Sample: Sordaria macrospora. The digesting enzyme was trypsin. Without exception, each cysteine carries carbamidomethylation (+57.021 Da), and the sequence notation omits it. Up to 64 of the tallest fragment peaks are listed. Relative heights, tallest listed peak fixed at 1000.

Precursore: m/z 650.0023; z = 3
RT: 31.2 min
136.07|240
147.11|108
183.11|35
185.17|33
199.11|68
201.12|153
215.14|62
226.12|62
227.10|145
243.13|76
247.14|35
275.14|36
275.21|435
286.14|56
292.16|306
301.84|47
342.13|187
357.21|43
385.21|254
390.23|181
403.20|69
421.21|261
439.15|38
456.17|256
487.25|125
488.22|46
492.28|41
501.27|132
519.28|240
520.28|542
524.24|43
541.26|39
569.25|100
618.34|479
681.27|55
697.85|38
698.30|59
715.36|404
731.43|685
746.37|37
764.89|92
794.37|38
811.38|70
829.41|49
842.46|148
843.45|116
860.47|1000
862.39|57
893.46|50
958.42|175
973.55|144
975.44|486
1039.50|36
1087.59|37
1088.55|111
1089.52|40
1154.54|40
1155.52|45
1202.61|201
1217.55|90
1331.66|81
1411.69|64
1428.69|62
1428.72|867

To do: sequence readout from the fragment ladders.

The precursor is at m/z 650.0023, its charge is 3+, and its neutral mass is 1946.985 Da.

y ions read from the C-terminal end; the starting point is water plus a proton (19.018):
y1 147.11: +128.09 = K
y2 275.21: +128.10 = K
y3 390.23: +115.02 = D
y4 519.28: +129.05 = E
y5 618.34: +99.06 = V
y6 731.43: +113.09 = L/I
y7 860.47: +129.04 = E
y8 973.55: +113.08 = L/I
y9 1087.59: +114.04 = N
y10 1202.61: +115.02 = D
y11 1331.66: +129.05 = E
y12 1428.72: +97.06 = P
From the final y ion to the whole peptide (MH+): 519.27 = a stretch of undetermined residues

Beginning at a proton (1.007), read the b ions from the N-terminus:
b2 292.16: +291.15 = a gap that could be K + Y
b3 421.21: +129.05 = E
b4 520.28: +99.07 = V
b6 746.37: +226.09 = a gap that could be E + P
b8 975.44: +229.07 = a gap that could be D + N
b10 1217.55: +242.11 = a gap that could be E + L/I, or N + Q

Sequence with mass gaps: <291.15>EVPEDNLELVEDKK. Any L could be I.

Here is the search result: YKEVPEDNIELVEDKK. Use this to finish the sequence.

291.15: YK, 291.158 by calculation
Peptide mass: 1946.984 Da (calculated).

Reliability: 0.99
Peak assignments: 147.11: y1 +K, 275.21: y2 +K, 390.23: y3 +D, 519.28: y4 +E, 618.34: y5 +V, 731.43: y6 +L, 860.47: y7 +E, 973.55: y8 +I, 1087.59: y9 +N, 1202.61: y10 +D, 1331.66: y11 +E, 1428.72: y12 +P, 292.16: b2 +YK, 421.21: b3 +E, 520.28: b4 +V, 746.37: b6 +PE, 975.44: b8 +DN, 488.22: b8^2+, 1217.55: b10 +IE, 715.36: b12^2+ +LV, 501.27: y4-H2O, 357.21: y6-H2O^2+, 842.46: y7-H2O, 843.45: y7-NH3, 275.14: b2-NH3, 403.20: b3-H2O, 958.42: b8-NH3, 1411.69: b12-H2O, 492.28: a4, 199.11: int PE-CO, 215.14: int IE-CO, 227.10: int PE, 243.13: int IE, 342.13: int PED, 456.17: int PEDN, 569.25: int PEDNI, 698.30: int PEDNIE, 136.07: imm(Y)